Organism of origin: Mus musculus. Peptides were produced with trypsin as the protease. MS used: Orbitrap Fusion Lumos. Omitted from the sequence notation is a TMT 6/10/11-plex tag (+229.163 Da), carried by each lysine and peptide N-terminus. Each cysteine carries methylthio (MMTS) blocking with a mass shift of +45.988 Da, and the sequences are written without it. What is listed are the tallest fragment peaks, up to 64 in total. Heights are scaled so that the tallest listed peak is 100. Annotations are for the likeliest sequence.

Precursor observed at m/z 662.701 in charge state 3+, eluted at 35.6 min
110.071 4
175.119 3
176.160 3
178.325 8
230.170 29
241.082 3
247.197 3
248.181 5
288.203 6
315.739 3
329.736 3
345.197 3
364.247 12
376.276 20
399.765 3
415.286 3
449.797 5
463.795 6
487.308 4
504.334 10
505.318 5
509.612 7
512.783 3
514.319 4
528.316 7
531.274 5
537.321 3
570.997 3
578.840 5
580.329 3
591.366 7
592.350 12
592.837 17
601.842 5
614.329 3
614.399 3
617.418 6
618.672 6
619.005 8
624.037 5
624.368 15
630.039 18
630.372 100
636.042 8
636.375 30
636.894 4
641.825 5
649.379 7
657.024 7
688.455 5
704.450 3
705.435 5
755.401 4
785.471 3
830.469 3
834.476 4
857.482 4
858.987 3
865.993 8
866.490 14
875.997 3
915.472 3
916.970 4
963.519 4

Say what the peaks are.
376.28 [y1 +K]; 504.33 [y2 +Q]; 591.37 [y3 +S]; 704.45 [y4 +I]; 329.74 [b2(2+) +KA]; 512.78 [b5(2+) +S[Phospho]AQ]; 641.83 [b7(2+) +EE]; 487.31 [y2-NH3]; 364.25 [b3-H3PO4(2+)]; 399.77 [b4-H3PO4(2+)]; 463.80 [b5-H3PO4(2+)]; 528.32 [b6-H3PO4(2+)]; 592.84 [b7-H3PO4(2+)]; 649.38 [b8-H3PO4(2+)]; 630.04 [parent-H3PO4(3+)]; 657.02 [parent-NH3(3+)]; 230.17 [cleaved tag]

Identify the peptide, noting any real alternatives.
KAS[Phospho]AQEEISQK (confident)

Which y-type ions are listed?
y1, y2, y3 and y4.

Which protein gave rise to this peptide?
Titin (Ttn, A2ASS6), residues 34754 to 34764.